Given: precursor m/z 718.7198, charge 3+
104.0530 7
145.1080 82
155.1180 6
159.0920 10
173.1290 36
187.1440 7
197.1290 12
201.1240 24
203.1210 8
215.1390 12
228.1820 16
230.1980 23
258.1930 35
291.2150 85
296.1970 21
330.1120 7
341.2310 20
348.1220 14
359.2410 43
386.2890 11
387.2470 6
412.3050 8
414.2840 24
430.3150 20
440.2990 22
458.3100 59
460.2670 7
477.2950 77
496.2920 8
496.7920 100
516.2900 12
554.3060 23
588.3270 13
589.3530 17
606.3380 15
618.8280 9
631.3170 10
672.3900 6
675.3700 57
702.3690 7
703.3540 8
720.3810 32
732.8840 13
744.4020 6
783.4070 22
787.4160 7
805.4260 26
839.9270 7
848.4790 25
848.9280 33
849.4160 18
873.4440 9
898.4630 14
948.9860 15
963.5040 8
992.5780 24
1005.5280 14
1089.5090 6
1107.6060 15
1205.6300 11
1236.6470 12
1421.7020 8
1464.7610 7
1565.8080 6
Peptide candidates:
  [iTRAQ4plex]-LTVMTDLEDK[iTRAQ4plex]NEWK[iTRAQ4plex] - 0.99
Modifications: an iTRAQ 4-plex tag on the N-terminus, an iTRAQ 4-plex tag on K10 and an iTRAQ 4-plex tag on K14; Formula: C87[13C]9H156N21[15N]3O29S; Precursor error: -1.3 ppm; Explained intensity: 82%; From protein: Vesicular integral-membrane protein VIP36 (Lman2, Q9DBH5); Residues: 226-239; Order not shown by the fragments: none
Annotated peaks:
imm(M) 104.0530
whole tag 145.1080
imm(W) 159.0920
internal TV-CO 173.1290
internal TV 201.1240
a1 230.1980
b1 258.1930
y1 291.2150
internal MTD-H2O 330.1120
b2-H2O 341.2310
internal MTD 348.1220
b2 359.2410
internal K[iTRAQ4plex]N 387.2470
a3 430.3150
b3-H2O 440.2990
b3 458.3100
y2-NH3 460.2670
y2 477.2950
y5++ 496.7920
internal K[iTRAQ4plex]NE 516.2900
y6++ 554.3060
y3-H2O 588.3270
b4 589.3530
y3 606.3380
y7++ 618.8280
internal EDK[iTRAQ4plex]N 631.3170
b5-H2O 672.3900
y8++ 675.3700
y4-H2O 702.3690
y4-NH3 703.3540
y4 720.3810
y9++ 732.8840
y10++ 783.4070
b6-H2O 787.4160
b6 805.4260
y11-H2O++ 839.9270
y11++ 848.9280
y12++ 898.4630
y13++ 948.9860
y5 992.5780
y6 1107.6060
y7 1236.6470
y9 1464.7610
y10 1565.8080

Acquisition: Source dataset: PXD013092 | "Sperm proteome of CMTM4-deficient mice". Sampled organism(s): Mus musculus. Conditions of this sample: material: sperm; itraq mix: Cmtm4 knockout and wild type. Protease used: trypsin. Mass spectrometer: Q Exactive.